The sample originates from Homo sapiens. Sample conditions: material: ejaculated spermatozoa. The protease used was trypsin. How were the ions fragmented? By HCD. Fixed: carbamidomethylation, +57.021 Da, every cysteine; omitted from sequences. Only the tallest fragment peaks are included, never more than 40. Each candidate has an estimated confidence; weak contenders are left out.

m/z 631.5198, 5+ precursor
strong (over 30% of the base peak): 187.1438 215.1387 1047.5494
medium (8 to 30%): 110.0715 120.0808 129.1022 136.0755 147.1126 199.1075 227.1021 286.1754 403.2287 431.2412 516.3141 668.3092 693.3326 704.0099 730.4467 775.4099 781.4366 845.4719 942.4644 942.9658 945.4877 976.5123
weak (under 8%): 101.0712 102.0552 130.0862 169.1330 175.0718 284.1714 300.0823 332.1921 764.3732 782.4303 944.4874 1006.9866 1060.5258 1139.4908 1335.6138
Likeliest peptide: LKVEGSTTEVPEGLQLHPVGCGTAFDFHK (good, 90%)
Mods: only the fixed ones
Calculated mass: 3152.5601 Da
Precursor error: +0.8 ppm
Cleavages seen: 11 of 28
Source protein: Dynein axonemal intermediate chain 1 (DNAI1, Q9UI46)
Measured neutral mass: 3152.563 Da
Residues the ladder does not order: L1-E9, G13-H17, P18-V19, G20-T23, F25-D26
Fragment ions: b9 945.49, y19^3 704.01, imm H 110.07, y1-H2O 129.10, y1 147.11, y17^2 isotope 942.97, imm F 120.08, y17^2 942.46, y12^2 668.31, y5 693.33, y3 431.24, y6 764.37, imm Q 101.07, y1-NH3 130.09, y12 1335.61, y10 1139.49, y18^2 1006.99, imm E 102.06, y2 284.17
Apparently also in the isolation window: TLAMDTILANAK [z=2] - b2 215.14, b3 286.18, y3 332.19, y4 403.23, y5 516.31, y7 730.45, y8 845.47, y9 976.51, y10 1047.55